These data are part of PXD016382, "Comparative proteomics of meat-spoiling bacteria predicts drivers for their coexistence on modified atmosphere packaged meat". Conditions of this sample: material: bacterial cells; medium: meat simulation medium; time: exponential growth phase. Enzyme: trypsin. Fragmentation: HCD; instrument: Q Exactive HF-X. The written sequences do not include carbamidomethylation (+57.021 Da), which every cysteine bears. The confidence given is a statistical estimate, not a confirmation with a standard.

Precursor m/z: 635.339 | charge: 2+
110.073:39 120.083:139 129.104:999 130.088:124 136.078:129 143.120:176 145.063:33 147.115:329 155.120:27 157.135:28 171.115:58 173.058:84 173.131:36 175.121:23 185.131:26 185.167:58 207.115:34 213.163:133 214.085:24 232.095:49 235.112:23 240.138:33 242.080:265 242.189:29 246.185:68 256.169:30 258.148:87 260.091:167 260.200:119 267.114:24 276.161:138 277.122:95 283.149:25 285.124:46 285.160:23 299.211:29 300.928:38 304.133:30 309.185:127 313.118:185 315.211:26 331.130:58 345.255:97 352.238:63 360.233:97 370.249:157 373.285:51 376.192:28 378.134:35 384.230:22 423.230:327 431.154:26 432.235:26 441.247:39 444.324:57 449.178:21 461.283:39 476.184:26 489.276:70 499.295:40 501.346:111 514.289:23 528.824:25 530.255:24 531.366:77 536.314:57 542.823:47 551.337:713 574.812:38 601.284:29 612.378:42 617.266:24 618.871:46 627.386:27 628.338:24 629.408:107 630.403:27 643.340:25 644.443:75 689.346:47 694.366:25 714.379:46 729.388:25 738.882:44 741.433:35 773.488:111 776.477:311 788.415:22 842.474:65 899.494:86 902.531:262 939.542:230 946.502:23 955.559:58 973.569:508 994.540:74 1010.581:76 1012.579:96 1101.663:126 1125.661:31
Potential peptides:
1. DGSAYFQGVVVK [0.99]
Mods: none | Formula: C58H88N14O18 | Calculated mass: 1268.6401 Da | Cleavages seen: 10 of 11 | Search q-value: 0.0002 | Protein: Asparagine--tRNA ligase (asnS, A0AAW8RH71) | Measured neutral mass: 1268.663 Da | Residues the ladder does not order: D1-G2
Fragment matches: y1-18 at 129.104, y1 at 147.115, y7 at 776.477, b3-18 at 242.080, y8 at 939.542, b4-18 at 313.118, b3 at 260.091, immonium F at 120.083, immonium Y at 136.078, y1-17 at 130.088, y5 at 501.346, y6 at 629.408, y3 at 345.255, b2 at 173.058, y9 at 1010.581, y2 at 246.185, b4 at 331.130, y4 at 444.324, a3 at 232.095, y6-17 at 612.378, a2 at 145.063, internal GVV at 256.169, b5-18 at 476.184, internal QGV at 285.160, internal QGVV at 384.230